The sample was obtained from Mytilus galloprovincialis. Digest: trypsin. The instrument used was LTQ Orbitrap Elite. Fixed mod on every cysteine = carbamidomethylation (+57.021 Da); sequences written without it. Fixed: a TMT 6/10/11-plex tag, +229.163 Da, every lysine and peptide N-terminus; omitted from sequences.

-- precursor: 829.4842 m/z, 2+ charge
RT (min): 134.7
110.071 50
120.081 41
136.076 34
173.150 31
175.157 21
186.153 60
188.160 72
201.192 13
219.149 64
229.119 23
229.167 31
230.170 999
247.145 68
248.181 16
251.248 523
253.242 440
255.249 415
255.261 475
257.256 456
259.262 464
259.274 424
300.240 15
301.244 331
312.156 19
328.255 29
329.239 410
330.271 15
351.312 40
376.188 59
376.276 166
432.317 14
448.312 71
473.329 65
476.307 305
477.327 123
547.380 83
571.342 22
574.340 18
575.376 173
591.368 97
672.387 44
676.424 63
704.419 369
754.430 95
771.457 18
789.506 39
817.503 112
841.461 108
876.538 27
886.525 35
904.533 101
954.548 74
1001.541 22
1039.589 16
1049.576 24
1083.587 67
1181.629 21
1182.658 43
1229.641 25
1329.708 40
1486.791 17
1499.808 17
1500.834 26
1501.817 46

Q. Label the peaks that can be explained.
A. Imm-F = 120.081, Imm-Y = 136.076, whole tag = 230.170, a1 = 301.244, b1 = 329.239, internal-FVE = 376.188, y1 = 376.276, a2 = 448.312, b2 = 476.307, y2 = 477.327, a3 = 547.380, y3-NH3 = 574.340, b3 = 575.376, y3 = 591.368, a4 = 676.424, b4 = 704.419, y4 = 754.430, a5 = 789.506, b5 = 817.503, y5 = 841.461, a6 = 876.538, b6-H2O = 886.525, b6 = 904.533, y6 = 954.548, y7 = 1083.587, b8 = 1181.629, y8 = 1182.658

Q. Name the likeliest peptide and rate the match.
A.
1) VFVELSYNTK (confidence 0.99)

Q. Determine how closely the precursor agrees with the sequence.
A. The expected m/z is 829.4819, making the error +2.8 ppm.

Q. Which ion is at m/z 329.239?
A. Assignment for m/z 329.239: b1, i.e. the first residue (V), charge 1+.